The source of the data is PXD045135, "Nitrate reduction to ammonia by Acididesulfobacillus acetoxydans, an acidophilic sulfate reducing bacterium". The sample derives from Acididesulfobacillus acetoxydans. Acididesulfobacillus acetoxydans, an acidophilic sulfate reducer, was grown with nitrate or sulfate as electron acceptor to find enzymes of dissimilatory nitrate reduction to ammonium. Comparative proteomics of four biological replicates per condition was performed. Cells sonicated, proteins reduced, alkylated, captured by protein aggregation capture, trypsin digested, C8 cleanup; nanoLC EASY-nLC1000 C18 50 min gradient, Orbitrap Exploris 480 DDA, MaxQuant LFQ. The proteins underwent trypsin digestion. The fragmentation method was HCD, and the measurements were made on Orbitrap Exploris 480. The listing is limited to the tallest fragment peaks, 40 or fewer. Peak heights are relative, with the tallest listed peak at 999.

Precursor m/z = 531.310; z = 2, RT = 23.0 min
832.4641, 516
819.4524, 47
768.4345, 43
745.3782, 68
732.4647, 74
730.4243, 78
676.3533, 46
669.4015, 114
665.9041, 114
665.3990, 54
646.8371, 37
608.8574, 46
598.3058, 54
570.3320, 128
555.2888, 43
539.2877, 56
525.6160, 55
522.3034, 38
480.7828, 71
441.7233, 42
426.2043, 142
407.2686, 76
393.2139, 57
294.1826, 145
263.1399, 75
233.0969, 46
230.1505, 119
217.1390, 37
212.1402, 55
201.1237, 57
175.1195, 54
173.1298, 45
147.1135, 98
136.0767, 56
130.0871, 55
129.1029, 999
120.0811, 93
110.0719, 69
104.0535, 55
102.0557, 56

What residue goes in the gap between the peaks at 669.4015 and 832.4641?
They sit 163.0626 apart, and that matches tyrosine (Y) (residue mass 163.0633).

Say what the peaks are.
y1 +K = 147.11, y2 +F = 294.18, y3 +L = 407.27, y4 +Y = 570.33, y5 +V = 669.40, y6 +Y = 832.46, y7 2+ +K = 480.78, b2 +TK = 230.15, b3 +Y = 393.21, b6 +VYL = 768.43, y1-H2O = 129.10, y1-NH3 = 130.09, b2-H2O = 212.14, p-H2O 2+ = 522.30, internal-YV = 263.14, internal-YVY = 426.20, internal-YVYL = 539.29, immonium F = 120.08, immonium Y = 136.08

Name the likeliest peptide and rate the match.
TKYVYLFK
Confidence: secure, 99%

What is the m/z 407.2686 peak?
That's y3 at m/z 407.2686, in other words the last 3 residues (LFK), charge 1+.

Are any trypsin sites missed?
The peptide has 1, after K2.

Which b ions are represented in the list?
b2, b3 and b6.

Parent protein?
Pyruvate, phosphate dikinase (DEACI_1288, A0A8S0X7P4), residues 2 to 9.